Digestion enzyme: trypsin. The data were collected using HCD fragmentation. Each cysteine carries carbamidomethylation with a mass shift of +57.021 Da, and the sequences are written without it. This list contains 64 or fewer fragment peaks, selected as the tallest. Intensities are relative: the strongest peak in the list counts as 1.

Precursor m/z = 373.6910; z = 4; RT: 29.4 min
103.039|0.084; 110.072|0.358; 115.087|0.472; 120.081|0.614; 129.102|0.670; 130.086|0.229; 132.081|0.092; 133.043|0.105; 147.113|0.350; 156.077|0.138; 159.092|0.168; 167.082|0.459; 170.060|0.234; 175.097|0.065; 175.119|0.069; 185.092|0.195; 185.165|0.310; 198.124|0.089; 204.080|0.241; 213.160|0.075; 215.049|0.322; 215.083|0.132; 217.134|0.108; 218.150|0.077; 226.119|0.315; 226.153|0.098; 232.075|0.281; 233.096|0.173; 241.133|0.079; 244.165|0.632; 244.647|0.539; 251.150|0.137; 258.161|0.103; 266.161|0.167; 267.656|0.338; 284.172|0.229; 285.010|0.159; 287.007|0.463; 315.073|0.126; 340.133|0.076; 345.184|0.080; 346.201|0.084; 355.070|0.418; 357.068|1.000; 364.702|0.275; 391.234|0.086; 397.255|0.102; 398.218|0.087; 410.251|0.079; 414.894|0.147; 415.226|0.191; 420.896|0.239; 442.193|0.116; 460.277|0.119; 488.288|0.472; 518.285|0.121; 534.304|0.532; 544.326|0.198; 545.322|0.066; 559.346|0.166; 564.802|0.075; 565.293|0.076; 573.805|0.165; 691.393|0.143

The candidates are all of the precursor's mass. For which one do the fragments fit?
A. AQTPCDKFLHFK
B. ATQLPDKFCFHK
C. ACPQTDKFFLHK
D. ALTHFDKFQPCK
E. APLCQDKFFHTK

C = ACPQTDKFFLHK. Matched ions (b and y): 5 for A, 2 for B, 10 for C, 1 for D and 1 for E.

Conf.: 99%
Annotated peaks:
y1	147.113
y2	284.172
y3	397.255
y4	544.326
y5	691.393
y5++	346.201
y6++	410.251
y8++	518.285
y10+++	420.896
b2	232.075
y1-H2O	129.102
y1-NH3	130.086
y2-H2O	266.161
y9-NH3++	573.805
a2	204.080
int(FLH)	398.218
int(PQTD)	442.193
imm(H)	110.072
imm(F)	120.081
imm(C(cam))	133.043